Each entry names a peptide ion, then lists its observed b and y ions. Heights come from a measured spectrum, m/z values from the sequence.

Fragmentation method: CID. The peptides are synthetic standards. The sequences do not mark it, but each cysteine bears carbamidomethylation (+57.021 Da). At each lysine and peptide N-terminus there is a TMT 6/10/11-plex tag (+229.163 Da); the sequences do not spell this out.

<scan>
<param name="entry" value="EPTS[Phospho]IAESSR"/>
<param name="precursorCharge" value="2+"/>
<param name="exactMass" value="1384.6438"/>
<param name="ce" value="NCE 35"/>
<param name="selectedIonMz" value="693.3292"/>
<msms>
<pt mz="262.151" relInt="0.030" ann="y2"/>
<pt mz="331.677" relInt="0.140" ann="y6++"/>
<pt mz="349.183" relInt="0.310" ann="y3"/>
<pt mz="359.213" relInt="0.710" ann="b1"/>
<pt mz="415.176" relInt="0.010" ann="y7++"/>
<pt mz="456.266" relInt="0.030" ann="b2"/>
<pt mz="478.226" relInt="0.110" ann="y4"/>
<pt mz="514.226" relInt="0.010" ann="y9++"/>
<pt mz="549.263" relInt="0.270" ann="y5"/>
<pt mz="557.313" relInt="0.070" ann="b3"/>
<pt mz="662.347" relInt="1.000" ann="y6"/>
<pt mz="829.345" relInt="0.040" ann="y7"/>
<pt mz="837.396" relInt="0.010" ann="b5"/>
<pt mz="908.433" relInt="0.070" ann="b6"/>
<pt mz="930.393" relInt="0.210" ann="y8"/>
<pt mz="1027.446" relInt="0.450" ann="y9"/>
<pt mz="1037.475" relInt="0.250" ann="b7"/>
<pt mz="1124.507" relInt="0.030" ann="b8"/>
<pt mz="1211.539" relInt="0.030" ann="b9"/>
</msms>
</scan>

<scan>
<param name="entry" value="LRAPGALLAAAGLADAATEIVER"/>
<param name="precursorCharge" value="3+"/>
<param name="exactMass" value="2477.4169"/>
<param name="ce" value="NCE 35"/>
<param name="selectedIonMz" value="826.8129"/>
<msms>
<pt mz="304.162" relInt="0.040" ann="y2"/>
<pt mz="343.254" relInt="0.010" ann="b1"/>
<pt mz="398.256" relInt="0.010" ann="b6++"/>
<pt mz="403.230" relInt="0.070" ann="y3"/>
<pt mz="454.798" relInt="0.050" ann="b7++"/>
<pt mz="499.355" relInt="0.030" ann="b2"/>
<pt mz="502.256" relInt="0.010" ann="y9++"/>
<pt mz="511.340" relInt="0.200" ann="b8++"/>
<pt mz="516.314" relInt="0.100" ann="y4"/>
<pt mz="537.775" relInt="0.010" ann="y10++"/>
<pt mz="546.858" relInt="0.450" ann="b9++"/>
<pt mz="570.393" relInt="0.020" ann="b3"/>
<pt mz="582.377" relInt="0.700" ann="b10++"/>
<pt mz="594.317" relInt="0.020" ann="y11++"/>
<pt mz="617.895" relInt="0.850" ann="b11++"/>
<pt mz="622.828" relInt="0.010" ann="y12++"/>
<pt mz="645.357" relInt="0.180" ann="y5"/>
<pt mz="646.406" relInt="0.860" ann="b12++"/>
<pt mz="658.346" relInt="0.030" ann="y13++"/>
<pt mz="693.865" relInt="0.020" ann="y14++"/>
<pt mz="702.948" relInt="0.700" ann="b13++"/>
<pt mz="724.467" relInt="0.030" ann="b5"/>
<pt mz="738.467" relInt="1.000" ann="b14++"/>
<pt mz="746.404" relInt="0.310" ann="y6"/>
<pt mz="785.925" relInt="0.060" ann="y16++"/>
<pt mz="795.504" relInt="0.030" ann="b6"/>
<pt mz="795.980" relInt="0.690" ann="b15++"/>
<pt mz="817.441" relInt="0.300" ann="y7"/>
<pt mz="831.499" relInt="0.070" ann="b16++"/>
<pt mz="867.017" relInt="0.290" ann="b17++"/>
<pt mz="888.479" relInt="0.300" ann="y8"/>
<pt mz="906.497" relInt="0.010" ann="y19++"/>
<pt mz="908.588" relInt="0.070" ann="b7"/>
<pt mz="917.541" relInt="0.240" ann="b18++"/>
<pt mz="955.023" relInt="0.020" ann="y20++"/>
<pt mz="982.062" relInt="0.120" ann="b19++"/>
<pt mz="1003.505" relInt="0.530" ann="y9"/>
<pt mz="1021.672" relInt="0.060" ann="b8"/>
<pt mz="1038.604" relInt="0.290" ann="b20++"/>
<pt mz="1068.592" relInt="0.020" ann="y22++"/>
<pt mz="1074.543" relInt="0.600" ann="y10"/>
<pt mz="1088.139" relInt="0.150" ann="b21++"/>
<pt mz="1092.709" relInt="0.060" ann="b9"/>
<pt mz="1152.660" relInt="0.130" ann="b22++"/>
<pt mz="1163.746" relInt="0.060" ann="b10"/>
<pt mz="1187.627" relInt="0.130" ann="y11"/>
<pt mz="1234.783" relInt="0.050" ann="b11"/>
<pt mz="1244.648" relInt="0.370" ann="y12"/>
<pt mz="1291.805" relInt="0.050" ann="b12"/>
<pt mz="1315.685" relInt="0.110" ann="y13"/>
<pt mz="1386.722" relInt="0.050" ann="y14"/>
<pt mz="1404.889" relInt="0.010" ann="b13"/>
<pt mz="1457.759" relInt="0.020" ann="y15"/>
</msms>
</scan>

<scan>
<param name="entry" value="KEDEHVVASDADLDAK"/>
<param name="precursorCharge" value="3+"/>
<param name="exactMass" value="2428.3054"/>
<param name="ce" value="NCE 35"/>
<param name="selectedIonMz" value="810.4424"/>
<msms>
<pt mz="358.739" relInt="0.062" ann="b2++"/>
<pt mz="376.276" relInt="0.261" ann="y1"/>
<pt mz="416.252" relInt="0.508" ann="b3++"/>
<pt mz="431.248" relInt="0.015" ann="y6++"/>
<pt mz="447.313" relInt="0.584" ann="y2"/>
<pt mz="480.774" relInt="0.185" ann="b4++"/>
<pt mz="488.761" relInt="0.031" ann="y7++"/>
<pt mz="532.277" relInt="0.031" ann="y8++"/>
<pt mz="549.303" relInt="0.846" ann="b5++"/>
<pt mz="562.340" relInt="0.354" ann="y3"/>
<pt mz="587.428" relInt="0.031" ann="b1"/>
<pt mz="598.837" relInt="0.815" ann="b6++"/>
<pt mz="617.330" relInt="0.031" ann="y10++"/>
<pt mz="648.372" relInt="0.954" ann="b7++"/>
<pt mz="666.864" relInt="0.015" ann="y11++"/>
<pt mz="675.424" relInt="0.446" ann="y4"/>
<pt mz="683.890" relInt="0.708" ann="b8++"/>
<pt mz="716.471" relInt="0.046" ann="b2"/>
<pt mz="727.406" relInt="0.169" ann="b9++"/>
<pt mz="735.393" relInt="0.108" ann="y12++"/>
<pt mz="784.920" relInt="1.000" ann="b10++"/>
<pt mz="790.451" relInt="0.431" ann="y5"/>
<pt mz="799.915" relInt="0.046" ann="y13++"/>
<pt mz="820.438" relInt="0.200" ann="b11++"/>
<pt mz="831.498" relInt="0.277" ann="b3"/>
<pt mz="861.488" relInt="0.385" ann="y6"/>
<pt mz="877.952" relInt="0.908" ann="b12++"/>
<pt mz="934.494" relInt="0.369" ann="b13++"/>
<pt mz="960.540" relInt="0.108" ann="b4"/>
<pt mz="976.515" relInt="0.138" ann="y7"/>
<pt mz="992.007" relInt="0.415" ann="b14++"/>
<pt mz="1027.526" relInt="0.246" ann="b15++"/>
<pt mz="1063.547" relInt="0.431" ann="y8"/>
<pt mz="1097.599" relInt="0.062" ann="b5"/>
<pt mz="1134.584" relInt="0.446" ann="y9"/>
<pt mz="1196.668" relInt="0.031" ann="b6"/>
<pt mz="1233.652" relInt="0.323" ann="y10"/>
<pt mz="1295.736" relInt="0.015" ann="b7"/>
<pt mz="1332.721" relInt="0.062" ann="y11"/>
<pt mz="1469.780" relInt="0.015" ann="y12"/>
<pt mz="1598.822" relInt="0.046" ann="y13"/>
</msms>
</scan>

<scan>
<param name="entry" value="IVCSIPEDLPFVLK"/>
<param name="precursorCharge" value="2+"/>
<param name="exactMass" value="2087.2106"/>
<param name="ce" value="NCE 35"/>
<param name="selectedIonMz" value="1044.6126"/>
<msms>
<pt mz="343.254" relInt="0.080" ann="b1"/>
<pt mz="376.276" relInt="0.060" ann="y1"/>
<pt mz="442.323" relInt="0.110" ann="b2"/>
<pt mz="489.360" relInt="0.120" ann="y2"/>
<pt mz="588.428" relInt="0.070" ann="y3"/>
<pt mz="602.353" relInt="0.140" ann="b3"/>
<pt mz="689.385" relInt="0.450" ann="b4"/>
<pt mz="735.497" relInt="0.030" ann="y4"/>
<pt mz="802.469" relInt="0.590" ann="b5"/>
<pt mz="832.549" relInt="0.400" ann="y5"/>
<pt mz="945.633" relInt="0.550" ann="y6"/>
<pt mz="1028.565" relInt="0.010" ann="b7"/>
<pt mz="1060.660" relInt="0.080" ann="y7"/>
<pt mz="1143.592" relInt="0.490" ann="b8"/>
<pt mz="1189.703" relInt="0.030" ann="y8"/>
<pt mz="1256.676" relInt="0.200" ann="b9"/>
<pt mz="1286.756" relInt="1.000" ann="y9"/>
<pt mz="1399.840" relInt="0.080" ann="y10"/>
<pt mz="1486.872" relInt="0.090" ann="y11"/>
<pt mz="1500.797" relInt="0.040" ann="b11"/>
<pt mz="1599.865" relInt="0.060" ann="b12"/>
<pt mz="1646.902" relInt="0.100" ann="y12"/>
<pt mz="1712.949" relInt="0.060" ann="b13"/>
<pt mz="1745.971" relInt="0.100" ann="y13"/>
</msms>
</scan>

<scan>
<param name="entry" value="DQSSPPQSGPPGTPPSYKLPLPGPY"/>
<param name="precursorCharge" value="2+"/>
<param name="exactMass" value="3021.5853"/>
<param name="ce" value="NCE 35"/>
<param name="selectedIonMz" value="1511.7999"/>
<msms>
<pt mz="433.208" relInt="0.040" ann="y4"/>
<pt mz="473.256" relInt="0.040" ann="b2"/>
<pt mz="546.292" relInt="0.010" ann="y5"/>
<pt mz="560.288" relInt="0.060" ann="b3"/>
<pt mz="643.345" relInt="0.060" ann="y6"/>
<pt mz="647.320" relInt="0.310" ann="b4"/>
<pt mz="744.373" relInt="0.030" ann="b5"/>
<pt mz="756.429" relInt="0.050" ann="y7"/>
<pt mz="841.425" relInt="0.010" ann="b6"/>
<pt mz="858.482" relInt="0.040" ann="y14++"/>
<pt mz="955.535" relInt="0.030" ann="y16++"/>
<pt mz="969.484" relInt="0.190" ann="b7"/>
<pt mz="984.046" relInt="0.010" ann="y17++"/>
<pt mz="1056.516" relInt="0.260" ann="b8"/>
<pt mz="1113.537" relInt="0.490" ann="b9"/>
<pt mz="1134.089" relInt="0.340" ann="b18++"/>
<pt mz="1188.644" relInt="0.350" ann="y21++"/>
<pt mz="1190.631" relInt="0.360" ann="b19++"/>
<pt mz="1210.590" relInt="0.080" ann="b10"/>
<pt mz="1239.157" relInt="0.130" ann="b20++"/>
<pt mz="1276.750" relInt="0.060" ann="y9"/>
<pt mz="1295.699" relInt="0.700" ann="b21++"/>
<pt mz="1307.643" relInt="0.020" ann="b11"/>
<pt mz="1339.705" relInt="0.020" ann="y24++"/>
<pt mz="1344.226" relInt="0.020" ann="b22++"/>
<pt mz="1363.782" relInt="0.120" ann="y10"/>
<pt mz="1364.664" relInt="0.130" ann="b12"/>
<pt mz="1372.737" relInt="0.150" ann="b23++"/>
<pt mz="1421.263" relInt="0.240" ann="b24++"/>
<pt mz="1460.835" relInt="0.060" ann="y11"/>
<pt mz="1465.712" relInt="0.840" ann="b13"/>
<pt mz="1557.888" relInt="1.000" ann="y12"/>
<pt mz="1562.765" relInt="0.010" ann="b14"/>
<pt mz="1658.936" relInt="0.050" ann="y13"/>
<pt mz="1659.818" relInt="0.030" ann="b15"/>
<pt mz="1715.957" relInt="0.060" ann="y14"/>
<pt mz="1746.850" relInt="0.030" ann="b16"/>
<pt mz="1813.010" relInt="0.070" ann="y15"/>
<pt mz="1909.913" relInt="0.290" ann="b17"/>
<pt mz="1967.084" relInt="0.170" ann="y17"/>
</msms>
</scan>

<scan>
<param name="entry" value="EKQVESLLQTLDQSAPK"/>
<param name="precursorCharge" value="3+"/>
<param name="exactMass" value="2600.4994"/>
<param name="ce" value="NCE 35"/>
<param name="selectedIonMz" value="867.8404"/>
<msms>
<pt mz="376.276" relInt="0.100" ann="y1"/>
<pt mz="472.302" relInt="0.060" ann="b4++"/>
<pt mz="473.328" relInt="0.640" ann="y2"/>
<pt mz="536.824" relInt="0.040" ann="b5++"/>
<pt mz="544.366" relInt="0.160" ann="y3"/>
<pt mz="580.340" relInt="0.030" ann="b6++"/>
<pt mz="631.398" relInt="0.180" ann="y4"/>
<pt mz="636.882" relInt="0.090" ann="b7++"/>
<pt mz="693.424" relInt="0.200" ann="b8++"/>
<pt mz="721.924" relInt="0.020" ann="y11++"/>
<pt mz="757.453" relInt="0.270" ann="b9++"/>
<pt mz="759.456" relInt="0.130" ann="y5"/>
<pt mz="807.977" relInt="0.310" ann="b10++"/>
<pt mz="829.962" relInt="0.030" ann="y13++"/>
<pt mz="844.529" relInt="0.010" ann="b3"/>
<pt mz="874.483" relInt="0.120" ann="y6"/>
<pt mz="922.032" relInt="0.500" ann="b12++"/>
<pt mz="943.598" relInt="0.010" ann="b4"/>
<pt mz="986.062" relInt="0.410" ann="b13++"/>
<pt mz="987.567" relInt="0.090" ann="y7"/>
<pt mz="1029.578" relInt="0.230" ann="b14++"/>
<pt mz="1065.096" relInt="1.000" ann="b15++"/>
<pt mz="1072.640" relInt="0.020" ann="b5"/>
<pt mz="1088.615" relInt="0.070" ann="y8"/>
<pt mz="1113.623" relInt="0.030" ann="b16++"/>
<pt mz="1122.154" relInt="0.010" ann="y16++"/>
<pt mz="1159.672" relInt="0.010" ann="b6"/>
<pt mz="1216.673" relInt="0.040" ann="y9"/>
<pt mz="1272.756" relInt="0.020" ann="b7"/>
<pt mz="1329.758" relInt="0.010" ann="y10"/>
<pt mz="1385.840" relInt="0.030" ann="b8"/>
<pt mz="1513.899" relInt="0.020" ann="b9"/>
</msms>
</scan>

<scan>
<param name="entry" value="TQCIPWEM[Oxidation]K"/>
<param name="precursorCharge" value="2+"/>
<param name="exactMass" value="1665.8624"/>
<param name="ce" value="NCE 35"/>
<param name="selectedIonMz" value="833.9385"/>
<msms>
<pt mz="331.218" relInt="0.060" ann="b1"/>
<pt mz="376.276" relInt="0.100" ann="y1"/>
<pt mz="459.276" relInt="0.360" ann="b2"/>
<pt mz="523.311" relInt="0.130" ann="y2"/>
<pt mz="524.789" relInt="0.030" ann="y6++"/>
<pt mz="619.307" relInt="0.440" ann="b3"/>
<pt mz="652.354" relInt="0.060" ann="y3"/>
<pt mz="732.391" relInt="1.000" ann="b4"/>
<pt mz="935.486" relInt="0.900" ann="y5"/>
<pt mz="1015.523" relInt="0.110" ann="b6"/>
<pt mz="1048.570" relInt="0.080" ann="y6"/>
<pt mz="1144.566" relInt="0.420" ann="b7"/>
<pt mz="1208.600" relInt="0.080" ann="y7"/>
<pt mz="1291.601" relInt="0.030" ann="b8"/>
<pt mz="1336.659" relInt="0.060" ann="y8"/>
</msms>
</scan>

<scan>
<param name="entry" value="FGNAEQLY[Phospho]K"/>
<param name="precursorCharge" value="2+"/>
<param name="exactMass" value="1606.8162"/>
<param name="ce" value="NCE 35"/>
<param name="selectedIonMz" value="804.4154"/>
<msms>
<pt mz="376.276" relInt="0.380" ann="y1"/>
<pt mz="377.239" relInt="0.300" ann="b1"/>
<pt mz="430.728" relInt="0.030" ann="y4++"/>
<pt mz="434.260" relInt="0.180" ann="b2"/>
<pt mz="530.768" relInt="0.010" ann="y6++"/>
<pt mz="548.303" relInt="0.420" ann="b3"/>
<pt mz="587.789" relInt="0.060" ann="y7++"/>
<pt mz="616.300" relInt="0.020" ann="y8++"/>
<pt mz="619.340" relInt="0.700" ann="b4"/>
<pt mz="732.389" relInt="0.380" ann="y3"/>
<pt mz="748.383" relInt="1.000" ann="b5"/>
<pt mz="876.441" relInt="0.350" ann="b6"/>
<pt mz="989.525" relInt="0.320" ann="b7"/>
<pt mz="1060.528" relInt="0.260" ann="y6"/>
<pt mz="1174.571" relInt="0.140" ann="y7"/>
<pt mz="1231.592" relInt="0.320" ann="y8"/>
<pt mz="1232.555" relInt="0.480" ann="b8"/>
</msms>
</scan>

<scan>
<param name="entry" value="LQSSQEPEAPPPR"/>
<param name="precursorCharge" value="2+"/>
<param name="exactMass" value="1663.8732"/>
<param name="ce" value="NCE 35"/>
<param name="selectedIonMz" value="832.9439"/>
<msms>
<pt mz="272.172" relInt="0.030" ann="y2"/>
<pt mz="343.254" relInt="0.150" ann="b1"/>
<pt mz="369.224" relInt="0.050" ann="y3"/>
<pt mz="466.277" relInt="0.470" ann="y4"/>
<pt mz="471.313" relInt="0.190" ann="b2"/>
<pt mz="537.314" relInt="0.650" ann="y5"/>
<pt mz="558.345" relInt="0.090" ann="b3"/>
<pt mz="645.377" relInt="0.080" ann="b4"/>
<pt mz="666.357" relInt="0.010" ann="y6"/>
<pt mz="763.410" relInt="1.000" ann="y7"/>
<pt mz="773.435" relInt="0.180" ann="b5"/>
<pt mz="892.452" relInt="0.100" ann="y8"/>
<pt mz="902.478" relInt="0.970" ann="b6"/>
<pt mz="999.531" relInt="0.020" ann="b7"/>
<pt mz="1020.511" relInt="0.080" ann="y9"/>
<pt mz="1107.543" relInt="0.140" ann="y10"/>
<pt mz="1128.573" relInt="0.550" ann="b8"/>
<pt mz="1194.575" relInt="0.230" ann="y11"/>
<pt mz="1199.611" relInt="0.650" ann="b9"/>
<pt mz="1296.663" relInt="0.040" ann="b10"/>
<pt mz="1322.634" relInt="0.240" ann="y12"/>
<pt mz="1490.769" relInt="0.020" ann="b12"/>
</msms>
</scan>